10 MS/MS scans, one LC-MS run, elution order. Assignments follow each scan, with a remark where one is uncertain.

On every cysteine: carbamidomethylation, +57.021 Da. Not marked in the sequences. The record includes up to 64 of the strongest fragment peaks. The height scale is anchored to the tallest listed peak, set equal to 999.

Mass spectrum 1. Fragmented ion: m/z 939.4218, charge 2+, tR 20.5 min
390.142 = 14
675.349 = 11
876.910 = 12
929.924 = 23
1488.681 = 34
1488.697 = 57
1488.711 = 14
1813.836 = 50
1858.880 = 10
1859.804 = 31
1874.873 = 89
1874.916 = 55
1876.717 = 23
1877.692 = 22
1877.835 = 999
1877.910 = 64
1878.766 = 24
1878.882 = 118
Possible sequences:
- M[+15.9949]GNAPGTENLSDEEKNR (confidence 0.60)
- another sequence or form (confidence 0.40)
Marked peaks:
390.142  b4
675.349  y5
1488.697  y13
1877.835  prec

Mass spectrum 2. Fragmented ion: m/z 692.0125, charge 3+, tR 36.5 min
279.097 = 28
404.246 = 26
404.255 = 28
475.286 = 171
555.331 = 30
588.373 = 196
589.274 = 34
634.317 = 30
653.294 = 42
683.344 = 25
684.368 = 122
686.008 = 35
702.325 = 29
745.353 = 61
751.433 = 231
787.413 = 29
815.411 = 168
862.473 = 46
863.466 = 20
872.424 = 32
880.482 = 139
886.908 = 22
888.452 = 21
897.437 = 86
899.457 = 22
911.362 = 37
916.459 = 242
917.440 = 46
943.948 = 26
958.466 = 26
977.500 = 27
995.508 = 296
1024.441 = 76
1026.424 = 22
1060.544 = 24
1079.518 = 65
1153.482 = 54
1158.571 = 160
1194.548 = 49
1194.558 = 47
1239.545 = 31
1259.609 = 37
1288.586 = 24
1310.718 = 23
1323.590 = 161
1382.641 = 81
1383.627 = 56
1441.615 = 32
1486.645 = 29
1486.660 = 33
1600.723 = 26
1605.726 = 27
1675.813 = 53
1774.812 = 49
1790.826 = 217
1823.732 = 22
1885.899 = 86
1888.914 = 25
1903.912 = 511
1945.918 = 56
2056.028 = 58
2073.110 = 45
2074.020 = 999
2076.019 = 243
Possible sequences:
- GIIDREMTYDEYLAEKK (confidence 0.99)
Marked peaks:
279.097  int YD
404.246  y3
475.286  y4
555.331  b5
588.373  y5
589.274  b10-NH3^2
653.294  b11-H2O^2
684.368  b6
686.008  prec-H2O^3
751.433  y6
787.413  a7
815.411  b7
862.473  y7-H2O
863.466  y7-NH3
880.482  y7
886.908  y14-H2O^2
916.459  b8
943.948  y15-NH3^2
977.500  y8-H2O
995.508  y8
1079.518  b9
1158.571  y9
1194.548  b10
1259.609  y10
1323.590  b11
1486.645  b12
1675.813  y13
1790.826  y14
1885.899  y15-H2O
1903.912  y15
2074.020  prec

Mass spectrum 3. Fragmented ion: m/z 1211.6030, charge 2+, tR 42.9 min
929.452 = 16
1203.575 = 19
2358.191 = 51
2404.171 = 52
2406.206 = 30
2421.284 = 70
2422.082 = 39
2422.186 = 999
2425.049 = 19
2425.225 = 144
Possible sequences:
- EFM[+15.9949]NELNAISTVKPEELENAK (confidence 0.60)
- another sequence or form (confidence 0.40)
Marked peaks:
929.452  y8
2422.186  prec

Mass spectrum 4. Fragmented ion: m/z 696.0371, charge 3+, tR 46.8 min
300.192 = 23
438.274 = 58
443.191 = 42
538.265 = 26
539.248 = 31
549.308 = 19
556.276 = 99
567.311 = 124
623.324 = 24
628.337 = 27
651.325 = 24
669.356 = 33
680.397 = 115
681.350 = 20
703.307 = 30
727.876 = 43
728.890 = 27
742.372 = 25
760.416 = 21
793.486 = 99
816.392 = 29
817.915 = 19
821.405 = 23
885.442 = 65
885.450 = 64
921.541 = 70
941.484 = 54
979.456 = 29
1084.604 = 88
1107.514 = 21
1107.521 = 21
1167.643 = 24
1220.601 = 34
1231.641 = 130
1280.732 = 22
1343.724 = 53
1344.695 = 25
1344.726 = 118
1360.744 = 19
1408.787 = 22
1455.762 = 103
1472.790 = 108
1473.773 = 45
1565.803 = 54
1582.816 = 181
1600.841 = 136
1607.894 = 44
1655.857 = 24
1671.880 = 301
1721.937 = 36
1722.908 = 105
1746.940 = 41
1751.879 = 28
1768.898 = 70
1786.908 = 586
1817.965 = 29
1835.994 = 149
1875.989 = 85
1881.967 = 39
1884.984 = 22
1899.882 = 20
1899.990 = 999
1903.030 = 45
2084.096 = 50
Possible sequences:
- SVIDAQQLM[+15.9949]YQLLEYKK (confidence 0.99)
Marked peaks:
300.192  b3
438.274  y3
443.191  int DAQQ
549.308  y4-H2O
567.311  y4
680.397  y5
742.372  b7
793.486  y6
885.442  y14-NH3^2
921.541  y7
1084.604  y8
1167.643  y9-CH4SO
1231.641  y9
1280.732  y10-CH4SO
1344.726  y10
1408.787  y11-CH4SO
1455.762  y11-NH3
1472.790  y11
1600.841  y12
1671.880  y13
1722.908  y14-CH4SO
1768.898  y14-H2O
1786.908  y14
1835.994  y15-CH4SO
1875.989  b16-CH4SO
1881.967  y15-H2O
1899.990  y15

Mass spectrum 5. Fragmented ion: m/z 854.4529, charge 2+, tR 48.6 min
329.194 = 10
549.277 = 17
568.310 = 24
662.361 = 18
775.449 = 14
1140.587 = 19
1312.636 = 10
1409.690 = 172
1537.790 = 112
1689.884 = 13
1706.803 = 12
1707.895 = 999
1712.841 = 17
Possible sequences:
- GIKPGDFSMILGYPGR (confidence 0.99)
Marked peaks:
329.194  y3
549.277  y5
568.310  b6
662.361  y6
775.449  y7
1140.587  y10
1312.636  y12
1409.690  y13
1537.790  y14
1707.895  prec

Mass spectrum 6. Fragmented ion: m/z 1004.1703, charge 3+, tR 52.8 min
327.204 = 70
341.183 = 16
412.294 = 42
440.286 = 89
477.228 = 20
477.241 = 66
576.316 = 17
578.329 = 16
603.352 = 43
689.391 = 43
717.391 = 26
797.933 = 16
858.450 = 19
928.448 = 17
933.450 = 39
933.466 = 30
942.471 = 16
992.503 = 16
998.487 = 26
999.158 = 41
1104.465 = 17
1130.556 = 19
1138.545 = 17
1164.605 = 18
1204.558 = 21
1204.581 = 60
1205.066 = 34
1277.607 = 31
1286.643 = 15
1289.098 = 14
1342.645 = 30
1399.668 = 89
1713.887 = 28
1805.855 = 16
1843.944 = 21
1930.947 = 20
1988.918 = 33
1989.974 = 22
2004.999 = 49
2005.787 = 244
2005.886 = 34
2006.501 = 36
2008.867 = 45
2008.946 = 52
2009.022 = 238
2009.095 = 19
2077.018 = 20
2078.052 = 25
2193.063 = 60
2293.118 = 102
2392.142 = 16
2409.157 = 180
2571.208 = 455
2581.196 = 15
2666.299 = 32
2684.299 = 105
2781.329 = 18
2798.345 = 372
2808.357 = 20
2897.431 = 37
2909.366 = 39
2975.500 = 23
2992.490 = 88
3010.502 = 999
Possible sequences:
- LVNIYNTDFSEIDRVTTENAHNIFGK (confidence 0.90)
Marked peaks:
327.204  b3
412.294  a4
440.286  b4
578.329  y5
603.352  b5
717.391  b6
933.450  y24^3
933.466  b8
998.487  prec-NH3^3
1130.556  y10
1138.545  y20-H2O^2
1204.581  y21^2
1277.607  y22-NH3^2
1342.645  y23^2
1399.668  y24^2
1843.944  y16
1930.947  y17
2078.052  y18
2193.063  y19
2571.208  y22
2666.299  y23-H2O
2684.299  y23
2781.329  y24-NH3
2798.345  y24
2897.431  y25
3010.502  prec

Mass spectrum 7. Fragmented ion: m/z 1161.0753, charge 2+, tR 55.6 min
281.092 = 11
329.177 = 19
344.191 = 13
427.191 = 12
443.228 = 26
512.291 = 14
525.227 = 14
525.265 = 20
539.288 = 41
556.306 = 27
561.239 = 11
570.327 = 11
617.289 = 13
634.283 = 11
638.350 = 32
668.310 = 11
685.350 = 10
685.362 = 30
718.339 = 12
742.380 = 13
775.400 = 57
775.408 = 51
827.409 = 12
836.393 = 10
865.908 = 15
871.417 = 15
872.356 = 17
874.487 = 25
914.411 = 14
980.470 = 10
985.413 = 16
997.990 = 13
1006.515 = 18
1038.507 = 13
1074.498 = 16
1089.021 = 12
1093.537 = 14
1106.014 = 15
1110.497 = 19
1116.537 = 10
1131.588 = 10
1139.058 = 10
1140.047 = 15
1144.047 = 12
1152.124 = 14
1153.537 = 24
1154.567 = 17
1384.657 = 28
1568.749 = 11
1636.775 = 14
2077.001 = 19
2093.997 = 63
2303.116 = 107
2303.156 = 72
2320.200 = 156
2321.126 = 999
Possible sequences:
- INTNLEGEMLNSMVHLYQSK (confidence 0.99)
Marked peaks:
329.177  b3
344.191  y3-H2O
443.228  b4
525.265  y4
539.288  b5-NH3
556.306  b5
638.350  y5
685.350  b6
742.380  b7
775.408  y6
871.417  b8
874.487  y7
980.470  b17^2
985.413  b9-NH3
1038.507  y18-H2O^2
1636.775  y14
2077.001  y18-NH3
2093.997  y18
2321.126  prec

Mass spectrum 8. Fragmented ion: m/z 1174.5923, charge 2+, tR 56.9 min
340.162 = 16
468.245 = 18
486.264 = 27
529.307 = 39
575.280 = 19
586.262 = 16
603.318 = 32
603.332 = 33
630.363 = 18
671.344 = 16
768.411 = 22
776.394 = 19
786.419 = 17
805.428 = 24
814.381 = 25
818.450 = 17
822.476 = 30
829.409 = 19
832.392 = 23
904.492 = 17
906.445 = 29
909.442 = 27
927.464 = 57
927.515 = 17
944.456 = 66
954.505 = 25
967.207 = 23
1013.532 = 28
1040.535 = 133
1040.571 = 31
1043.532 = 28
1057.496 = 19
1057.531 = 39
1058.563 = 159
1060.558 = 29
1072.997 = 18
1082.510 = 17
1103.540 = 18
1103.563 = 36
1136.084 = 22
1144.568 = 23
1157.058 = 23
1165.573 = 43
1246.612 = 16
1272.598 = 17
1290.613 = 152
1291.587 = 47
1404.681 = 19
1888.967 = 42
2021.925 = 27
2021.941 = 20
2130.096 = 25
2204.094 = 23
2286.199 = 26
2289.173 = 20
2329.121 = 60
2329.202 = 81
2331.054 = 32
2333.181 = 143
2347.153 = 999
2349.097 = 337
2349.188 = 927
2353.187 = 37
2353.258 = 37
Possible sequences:
- MSSILANDLIPTWEM[+15.9949]TPSVAR (confidence 0.90)
Marked peaks:
529.307  y5
603.318  b6
630.363  y6
814.381  b8-H2O
832.392  b8
906.445  y8
927.464  b9-H2O
1013.532  y18-NH3^2
1040.535  b10-H2O
1058.563  b10
1165.573  prec-H2O^2
1272.598  y11-H2O
1290.613  y11
2130.096  y19

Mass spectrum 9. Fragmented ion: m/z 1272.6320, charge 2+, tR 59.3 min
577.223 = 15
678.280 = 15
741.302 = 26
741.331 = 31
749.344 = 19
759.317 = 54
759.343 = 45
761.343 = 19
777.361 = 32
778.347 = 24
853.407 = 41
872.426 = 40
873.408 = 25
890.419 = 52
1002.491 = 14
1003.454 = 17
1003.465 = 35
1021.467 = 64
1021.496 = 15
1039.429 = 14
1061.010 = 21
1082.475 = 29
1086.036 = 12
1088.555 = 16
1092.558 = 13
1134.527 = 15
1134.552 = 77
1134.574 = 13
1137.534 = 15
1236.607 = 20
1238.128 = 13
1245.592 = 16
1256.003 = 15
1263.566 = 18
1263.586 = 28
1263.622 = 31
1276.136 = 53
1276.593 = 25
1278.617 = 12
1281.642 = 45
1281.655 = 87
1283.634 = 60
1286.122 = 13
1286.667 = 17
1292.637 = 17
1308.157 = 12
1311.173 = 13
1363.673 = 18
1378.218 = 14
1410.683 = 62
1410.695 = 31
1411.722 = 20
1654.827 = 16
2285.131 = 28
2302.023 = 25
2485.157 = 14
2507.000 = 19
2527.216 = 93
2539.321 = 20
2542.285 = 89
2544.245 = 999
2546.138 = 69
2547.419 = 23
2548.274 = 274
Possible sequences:
- MQTTDTVLMIEPIAFGYNAETAK (confidence 0.90)
Marked peaks:
577.223  b5
678.280  b6
759.343  b7-H2O
853.407  y8
872.426  b8-H2O
873.408  b8-NH3
890.419  b8
1003.454  b9-H2O
1021.467  b9
1092.558  y20^2
1134.552  b10
1245.592  b11-H2O
1263.586  b11
1263.622  prec-H2O^2
1281.642  y12
1410.695  y13
1654.827  y15
2285.131  y21
2544.245  prec

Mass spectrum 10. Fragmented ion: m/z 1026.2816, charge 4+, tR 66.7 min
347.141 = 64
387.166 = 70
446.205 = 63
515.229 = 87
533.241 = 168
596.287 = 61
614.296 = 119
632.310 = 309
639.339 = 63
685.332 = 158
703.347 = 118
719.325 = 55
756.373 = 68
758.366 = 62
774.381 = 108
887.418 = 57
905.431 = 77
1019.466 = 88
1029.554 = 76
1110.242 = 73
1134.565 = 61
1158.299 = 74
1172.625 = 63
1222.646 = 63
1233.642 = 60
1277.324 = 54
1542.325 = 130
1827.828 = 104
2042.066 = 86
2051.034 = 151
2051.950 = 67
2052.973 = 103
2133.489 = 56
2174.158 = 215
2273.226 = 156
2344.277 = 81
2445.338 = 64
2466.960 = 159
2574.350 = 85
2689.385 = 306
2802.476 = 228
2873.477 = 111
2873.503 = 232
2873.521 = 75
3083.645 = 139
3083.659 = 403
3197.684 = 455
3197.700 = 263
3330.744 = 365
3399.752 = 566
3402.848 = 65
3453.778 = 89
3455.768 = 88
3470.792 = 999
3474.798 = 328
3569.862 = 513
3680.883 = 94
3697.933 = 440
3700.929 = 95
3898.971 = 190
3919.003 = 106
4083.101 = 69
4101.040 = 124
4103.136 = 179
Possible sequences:
- SVSMQVAAMNPIALDETAVSQETIDKELEIERELLTK (confidence 0.90)
Marked peaks:
347.141  int SMQ
387.166  b4-H2O
446.205  int VSMQ
515.229  b5-H2O
533.241  b5
614.296  b6-H2O
632.310  b6
639.339  int PIALDE
685.332  b7-H2O
703.347  b7
756.373  b8-H2O
774.381  b8
887.418  b9-H2O
905.431  b9
1019.466  b10
1110.242  y29^3
1172.625  y20^2
1542.325  y27^2
2174.158  y18
2273.226  y19
2344.277  y20
2445.338  y21
2574.350  y22
2689.385  y23
2802.476  y24
2873.503  y25
3083.645  y27
3197.684  y28
3399.752  y30
3453.778  y31-NH3
3470.792  y31
3569.862  y32
3680.883  y33-NH3
3697.933  y33
3898.971  y35-NH3

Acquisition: The sample was sourced from Chryseobacterium nematophagum. Sample details: material: culture supernatant (secreted proteins); time: overnight culture; extract: TCA precipitation. The proteins had been digested by trypsin. For these measurements the instrument was timsTOF HT.